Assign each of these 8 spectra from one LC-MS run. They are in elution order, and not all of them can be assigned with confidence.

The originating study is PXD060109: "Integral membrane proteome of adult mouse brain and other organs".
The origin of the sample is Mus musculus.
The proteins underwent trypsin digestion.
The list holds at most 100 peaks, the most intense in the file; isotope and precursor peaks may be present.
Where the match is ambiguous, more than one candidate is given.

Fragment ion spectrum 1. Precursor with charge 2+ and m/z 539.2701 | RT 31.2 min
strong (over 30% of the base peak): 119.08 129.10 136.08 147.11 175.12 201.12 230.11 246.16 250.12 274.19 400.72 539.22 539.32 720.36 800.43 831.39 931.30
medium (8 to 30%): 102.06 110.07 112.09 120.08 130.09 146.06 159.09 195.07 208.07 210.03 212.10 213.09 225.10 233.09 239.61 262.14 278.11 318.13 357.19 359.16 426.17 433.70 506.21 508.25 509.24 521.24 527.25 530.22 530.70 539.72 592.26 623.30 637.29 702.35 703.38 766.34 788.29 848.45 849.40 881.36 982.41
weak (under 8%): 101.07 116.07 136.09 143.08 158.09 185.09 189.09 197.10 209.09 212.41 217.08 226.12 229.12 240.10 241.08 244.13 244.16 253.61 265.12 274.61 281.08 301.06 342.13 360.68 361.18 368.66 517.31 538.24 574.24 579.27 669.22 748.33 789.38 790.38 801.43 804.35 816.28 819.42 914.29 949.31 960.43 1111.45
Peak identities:
mz,ion
175.12,y1
274.19,y2
517.31,y4
703.38,y6
800.43,y7
400.72,y7^2
278.11,b2
804.35,b7
158.09,y1-NH3
250.12,a2
527.25,int PGEKD
102.06,E immonium
112.09,R-NH3 immonium
136.08,Y immonium
801.43,y7 13C
Match: NYPGEKDVR
Match probability: 0.99
Elemental formula: C46H72N14O16
Precursor neutral mass: 1076.526 Da
Probably co-isolated: TQEPPSYEK (2+), giving y1 147.11, b2 230.11, b3 359.16, y5 623.30, y6 720.36, y7 849.40

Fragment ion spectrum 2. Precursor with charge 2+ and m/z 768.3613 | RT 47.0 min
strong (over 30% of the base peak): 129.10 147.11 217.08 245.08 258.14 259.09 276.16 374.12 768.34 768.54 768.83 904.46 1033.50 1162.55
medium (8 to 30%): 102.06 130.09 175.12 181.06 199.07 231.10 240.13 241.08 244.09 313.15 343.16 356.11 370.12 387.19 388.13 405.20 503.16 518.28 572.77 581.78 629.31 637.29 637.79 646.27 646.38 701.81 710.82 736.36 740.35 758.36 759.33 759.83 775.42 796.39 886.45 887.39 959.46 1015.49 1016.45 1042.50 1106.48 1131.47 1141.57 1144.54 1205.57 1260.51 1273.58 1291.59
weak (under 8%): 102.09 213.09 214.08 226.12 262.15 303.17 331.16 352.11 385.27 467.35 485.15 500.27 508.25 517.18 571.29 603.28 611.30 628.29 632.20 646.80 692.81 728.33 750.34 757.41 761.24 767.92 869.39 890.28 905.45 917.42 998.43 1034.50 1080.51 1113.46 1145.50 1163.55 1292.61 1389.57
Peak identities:
mz,ion
175.12,y1
796.39,y6
959.46,y7
1106.48,y8
1205.57,y9
603.28,y9^2
331.16,b4
1042.50,y8-CH4SO
1141.57,y9-CH4SO
571.29,y9-CH4SO^2
214.08,b3-H2O
313.15,b4-H2O
303.17,a4
736.36,parent-CH4SO^2
102.06,E immonium
Match: GSSVVM[+15.9949]YSNEKYR
Match probability: 0.90
Elemental formula: C65H102N18O23S
Precursor neutral mass: 1534.708 Da
Probably co-isolated: DEEEEEEKLEEK (2+), giving y1 147.11, b2 245.08, y2 276.16, b3 374.12, y3 405.20, b4 503.16, y4 518.28, b5 632.20, b6 761.24, y6 775.42, b7 890.28, y7 904.46, y8 1033.50, b9 1131.47, y9 1162.55, b10 1260.51, y10 1291.59

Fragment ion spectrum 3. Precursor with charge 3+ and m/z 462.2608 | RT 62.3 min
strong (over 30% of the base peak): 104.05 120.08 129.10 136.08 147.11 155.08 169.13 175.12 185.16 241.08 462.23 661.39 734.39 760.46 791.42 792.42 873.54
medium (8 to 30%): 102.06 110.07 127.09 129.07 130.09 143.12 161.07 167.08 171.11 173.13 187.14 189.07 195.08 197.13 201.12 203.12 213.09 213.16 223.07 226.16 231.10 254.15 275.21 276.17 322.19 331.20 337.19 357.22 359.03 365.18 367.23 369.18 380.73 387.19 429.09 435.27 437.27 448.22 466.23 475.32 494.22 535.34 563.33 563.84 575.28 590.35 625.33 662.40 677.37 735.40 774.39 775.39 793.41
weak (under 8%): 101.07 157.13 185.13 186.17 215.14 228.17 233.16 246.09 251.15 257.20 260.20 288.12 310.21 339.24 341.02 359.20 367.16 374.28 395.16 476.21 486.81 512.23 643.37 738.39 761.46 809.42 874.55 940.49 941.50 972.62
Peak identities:
mz,ion
147.11,y1
275.21,y2
374.28,y3
475.32,y4
590.35,y5
661.39,y6
331.20,y6^2
760.46,y7
380.73,y7^2
873.54,y8
437.27,y8^2
972.62,y9
486.81,y9^2
535.34,y10^2
357.22,y10^3
563.84,y11^2
512.23,b5
625.33,b6
129.10,y1-H2O
130.09,y1-NH3
257.20,y2-H2O
643.37,y6-H2O
322.19,y6-H2O^2
241.08,b2-H2O
395.16,b4-H2O
494.22,b5-H2O
102.06,a1
231.10,a2
288.12,a3
254.15,int GPV
310.21,int PVL
367.23,int GPVL
387.19,int VADT
662.40,y6 13C
761.46,y7 13C
874.55,y8 13C
Match: EEGPVLVADTVKK
Match probability: 0.99
Elemental formula: C61H105N15O21
Precursor neutral mass: 1383.761 Da

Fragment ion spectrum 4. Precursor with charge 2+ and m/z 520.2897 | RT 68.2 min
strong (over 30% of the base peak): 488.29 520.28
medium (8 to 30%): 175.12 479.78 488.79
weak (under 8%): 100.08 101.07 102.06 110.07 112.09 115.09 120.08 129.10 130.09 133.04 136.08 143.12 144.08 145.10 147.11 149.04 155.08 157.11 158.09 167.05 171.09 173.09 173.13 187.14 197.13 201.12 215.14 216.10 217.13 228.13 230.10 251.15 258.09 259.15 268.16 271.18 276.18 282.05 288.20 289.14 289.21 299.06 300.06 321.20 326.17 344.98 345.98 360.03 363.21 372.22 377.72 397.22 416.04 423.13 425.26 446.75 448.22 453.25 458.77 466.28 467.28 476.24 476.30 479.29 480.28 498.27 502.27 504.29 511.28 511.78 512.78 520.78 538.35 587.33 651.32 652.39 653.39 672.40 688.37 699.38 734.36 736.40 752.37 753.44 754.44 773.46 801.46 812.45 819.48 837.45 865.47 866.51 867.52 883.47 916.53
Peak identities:
mz,ion
175.12,y1
288.20,y2
736.40,y6
883.47,y7
504.29,b4
651.32,b5
326.17,b5^2
752.37,b6
865.47,b7
157.11,y1-H2O
158.09,y1-NH3
271.18,y2-NH3
372.22,y3-NH3
672.40,y6-CH4SO
819.48,y7-CH4SO
587.33,b5-CH4SO
688.37,b6-CH4SO
734.36,b6-H2O
801.46,b7-CH4SO
276.18,a2
363.21,a3
476.30,a4
488.29,parent-CH4SO^2
511.28,parent-H2O^2
511.78,parent-NH3^2
112.09,R-NH3 immonium
120.08,F immonium
289.21,y2 13C
488.79,parent-CH4SO^2 13C
Match: RFSLM[+15.9949]TLR
Match probability: 0.50
Not ruled out: RFSIM[+15.9949]TLR - 0.50
The sequence fits with Ile and with Leu.
Precursor neutral mass: 1038.565 Da

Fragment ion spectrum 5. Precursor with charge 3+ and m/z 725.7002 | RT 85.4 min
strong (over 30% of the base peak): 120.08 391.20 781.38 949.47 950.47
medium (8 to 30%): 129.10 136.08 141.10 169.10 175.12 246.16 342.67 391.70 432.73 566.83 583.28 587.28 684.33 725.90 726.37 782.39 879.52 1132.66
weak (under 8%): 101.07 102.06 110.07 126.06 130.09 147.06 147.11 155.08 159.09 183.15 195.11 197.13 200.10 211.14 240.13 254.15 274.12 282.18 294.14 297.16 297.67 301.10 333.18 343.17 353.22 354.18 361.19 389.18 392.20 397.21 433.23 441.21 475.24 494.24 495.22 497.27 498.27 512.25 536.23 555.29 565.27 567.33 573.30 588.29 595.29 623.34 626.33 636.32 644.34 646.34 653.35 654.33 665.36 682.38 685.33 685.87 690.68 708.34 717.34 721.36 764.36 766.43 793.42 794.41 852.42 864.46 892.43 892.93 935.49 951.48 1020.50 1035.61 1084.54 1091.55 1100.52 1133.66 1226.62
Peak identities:
mz,ion
175.12,y1
246.16,y2
361.19,y3
587.28,y5
294.14,y5^2
684.33,y6
342.67,y6^2
781.38,y7
391.20,y7^2
852.42,y8
949.47,y9
475.24,y9^2
1020.50,y10
1091.55,y11
389.18,b4
573.30,b6
644.34,b7
1084.54,b12
1226.62,b14
343.17,y3-H2O
764.36,y7-NH3
274.12,b3-H2O
555.29,b6-H2O
626.33,b7-H2O
141.10,int PA-CO
155.08,int GP
169.10,int PA
183.15,int PL-CO
195.11,int PP
200.10,int AQ
211.14,int PL
240.13,int AAP
282.18,int PLA
297.16,int PAQ
353.22,int PLAA
354.18,int GPAQ
536.23,int PPPED
101.07,Q immonium
102.06,E immonium
120.08,F immonium
391.70,y7^2 13C
392.20,y7^2 13C2
588.29,y5 13C
685.33,y6 13C
782.39,y7 13C
950.47,y9 13C
951.48,y9 13C2
Match: GSFPLAASGPAQAAPAPPPEDAR
Match probability: 0.99
Elemental formula: C96H147N27O31
Precursor neutral mass: 2174.079 Da

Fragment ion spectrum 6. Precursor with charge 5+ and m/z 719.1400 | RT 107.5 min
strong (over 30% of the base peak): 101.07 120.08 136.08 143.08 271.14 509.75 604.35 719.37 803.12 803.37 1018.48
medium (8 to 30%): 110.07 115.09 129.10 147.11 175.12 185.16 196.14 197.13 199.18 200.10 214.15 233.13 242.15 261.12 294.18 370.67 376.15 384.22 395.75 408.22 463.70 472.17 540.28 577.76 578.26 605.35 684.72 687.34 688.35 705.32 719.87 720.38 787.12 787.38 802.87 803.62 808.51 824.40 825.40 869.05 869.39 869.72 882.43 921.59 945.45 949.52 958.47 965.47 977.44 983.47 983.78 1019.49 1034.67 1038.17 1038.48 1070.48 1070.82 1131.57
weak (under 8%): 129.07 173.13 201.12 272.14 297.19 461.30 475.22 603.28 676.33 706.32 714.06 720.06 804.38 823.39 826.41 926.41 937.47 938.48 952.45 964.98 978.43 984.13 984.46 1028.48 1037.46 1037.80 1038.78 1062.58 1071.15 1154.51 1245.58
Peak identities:
mz,ion
147.11,y1
294.18,y2
408.22,y3
604.35,y5
882.43,y7
1245.58,y10
687.34,y11^2
143.08,b2
271.14,b3
384.22,b4
129.10,y1-H2O
965.47,y8-H2O
115.09,a2
376.15,int PYD
475.22,int PYDV
603.28,int PYDVQ
101.07,Q immonium
110.07,H immonium
120.08,F immonium
136.08,Y immonium
272.14,b3 13C
605.35,y5 13C
Match: AAQLPYDVQHADIDYM[+15.9949]DQKKDFTYDPVNFK
Match probability: 0.90
Elemental formula: C162H235N39O52S
Precursor neutral mass: 3590.664 Da

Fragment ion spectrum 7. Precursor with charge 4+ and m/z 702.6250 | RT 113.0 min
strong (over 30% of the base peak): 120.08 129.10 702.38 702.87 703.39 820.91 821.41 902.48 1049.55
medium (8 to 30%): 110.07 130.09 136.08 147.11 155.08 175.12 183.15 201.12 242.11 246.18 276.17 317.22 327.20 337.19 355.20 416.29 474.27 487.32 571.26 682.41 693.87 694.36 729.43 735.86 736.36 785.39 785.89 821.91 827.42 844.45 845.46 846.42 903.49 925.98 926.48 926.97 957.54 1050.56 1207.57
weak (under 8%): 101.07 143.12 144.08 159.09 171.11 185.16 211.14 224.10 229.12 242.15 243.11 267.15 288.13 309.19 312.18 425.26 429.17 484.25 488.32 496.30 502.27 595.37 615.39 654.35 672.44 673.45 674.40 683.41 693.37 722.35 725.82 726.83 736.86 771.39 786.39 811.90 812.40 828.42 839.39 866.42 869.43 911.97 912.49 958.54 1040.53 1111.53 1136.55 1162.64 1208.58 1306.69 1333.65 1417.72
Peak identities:
mz,ion
147.11,y1
246.18,y2
317.22,y3
416.29,y4
487.32,y5
615.39,y6
729.43,y7
844.45,y8
957.54,y9
1333.65,b12
735.86,b13^2
785.39,b14^2
820.91,b15^2
869.43,b16^2
925.98,b17^2
129.10,y1-H2O
130.09,y1-NH3
827.42,y8-NH3
288.13,b3-H2O
811.90,b15-H2O^2
242.15,int AVA
429.17,int DNQA
101.07,Q immonium
110.07,H immonium
120.08,F immonium
488.32,y5 13C
736.36,b13^2 13C
736.86,b13^2 13C2
785.89,b14^2 13C
786.39,b14^2 13C2
812.40,b15-H2O^2 13C
821.41,b15^2 13C
821.91,b15^2 13C2
845.46,y8 13C
926.48,b17^2 13C
958.54,y9 13C
Match: ASFKPAEDLC[+57.0215]TLHVAPILDNQAVAVK
Match probability: 0.99
Elemental formula: C125H203N33O38S
Precursor neutral mass: 2806.471 Da

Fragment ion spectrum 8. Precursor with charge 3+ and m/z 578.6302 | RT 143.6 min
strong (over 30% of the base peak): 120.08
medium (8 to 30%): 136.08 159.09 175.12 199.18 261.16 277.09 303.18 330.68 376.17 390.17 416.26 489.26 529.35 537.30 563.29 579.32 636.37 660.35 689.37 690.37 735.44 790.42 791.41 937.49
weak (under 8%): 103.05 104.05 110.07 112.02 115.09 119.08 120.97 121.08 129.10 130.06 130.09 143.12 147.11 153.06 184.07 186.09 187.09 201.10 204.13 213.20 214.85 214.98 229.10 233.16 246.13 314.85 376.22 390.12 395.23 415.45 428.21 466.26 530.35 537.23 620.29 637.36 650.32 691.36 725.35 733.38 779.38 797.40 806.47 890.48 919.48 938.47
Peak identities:
mz,ion
175.12,y1
303.18,y2
416.26,y3
529.35,y4
689.37,y5
790.42,y6
937.49,y7
277.09,b2
390.17,b3
650.32,b5
797.40,b6
919.48,y7-H2O
779.38,b6-H2O
233.16,int LF-CO
261.16,int LF
104.05,M immonium
120.08,F immonium
121.08,F immonium 13C
530.35,y4 13C
690.37,y5 13C
Match: M[+15.9949]ELFLFFTC[+57.0215]LLQR
Match probability: 0.99
Elemental formula: C81H124N18O20S2
Precursor neutral mass: 1732.869 Da